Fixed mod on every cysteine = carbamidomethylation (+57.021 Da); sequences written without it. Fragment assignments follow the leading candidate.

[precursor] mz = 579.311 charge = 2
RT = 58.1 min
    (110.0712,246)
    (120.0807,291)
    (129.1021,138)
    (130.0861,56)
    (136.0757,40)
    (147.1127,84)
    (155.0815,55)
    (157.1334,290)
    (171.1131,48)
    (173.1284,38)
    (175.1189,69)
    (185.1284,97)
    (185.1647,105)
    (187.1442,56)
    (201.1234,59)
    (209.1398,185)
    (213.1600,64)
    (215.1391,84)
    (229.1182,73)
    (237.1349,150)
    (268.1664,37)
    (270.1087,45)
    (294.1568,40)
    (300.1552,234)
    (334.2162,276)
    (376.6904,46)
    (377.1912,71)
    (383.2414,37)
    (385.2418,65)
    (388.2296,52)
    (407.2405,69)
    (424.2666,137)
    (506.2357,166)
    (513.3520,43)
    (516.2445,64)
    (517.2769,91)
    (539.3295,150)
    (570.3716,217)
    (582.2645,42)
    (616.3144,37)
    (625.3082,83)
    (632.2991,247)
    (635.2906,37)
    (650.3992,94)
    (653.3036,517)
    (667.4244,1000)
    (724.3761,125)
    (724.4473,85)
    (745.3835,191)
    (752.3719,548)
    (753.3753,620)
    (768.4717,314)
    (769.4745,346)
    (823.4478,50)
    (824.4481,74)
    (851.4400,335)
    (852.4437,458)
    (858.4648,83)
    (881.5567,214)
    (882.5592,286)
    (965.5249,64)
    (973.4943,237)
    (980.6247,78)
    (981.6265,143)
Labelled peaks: 175.1189 is y(1)+ | 388.2296 is y(4)+ | 517.2769 is y(5)+ | 632.2991 is y(6)+ | 745.3835 is y(7)+ | 858.4648 is y(8)+ | 973.4943 is y(9)+ | 185.1284 is b(2)+ | 300.1552 is b(3)+ | 157.1334 is a(2)+
Best candidate: AIDLIDEAAAR, very strong
Mods: none
Molecular formula: C49H84N14O18
Calculated monoisotopic mass: 1156.6088 Da
Bond coverage: 7 of 10
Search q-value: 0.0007
From protein: Chaperone protein ClpB (clpB, A0A857DIZ3)
Location: 392-402
Stretches of unproven order: A1-I2
Probable co-eluting peptide: HVGPDFVVITPGIRPK, 3+, precursor 578.00. Ions: 147.1127 is y(1)+ | 237.1349 is b(2)+ | 294.1568 is b(3)+ | 506.2357 is b(5)+ | 513.3520 is y(4)+ | 570.3716 is y(5)+ | 653.3036 is b(6)+ | 667.4244 is y(6)+ | 752.3719 is b(7)+ | 768.4717 is y(7)+ | 851.4400 is b(8)+ | 881.5567 is y(8)+ | 980.6247 is y(9)+

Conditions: Cleavage enzyme: trypsin. Spectra were recorded on Orbitrap Exploris 480 using HCD fragmentation.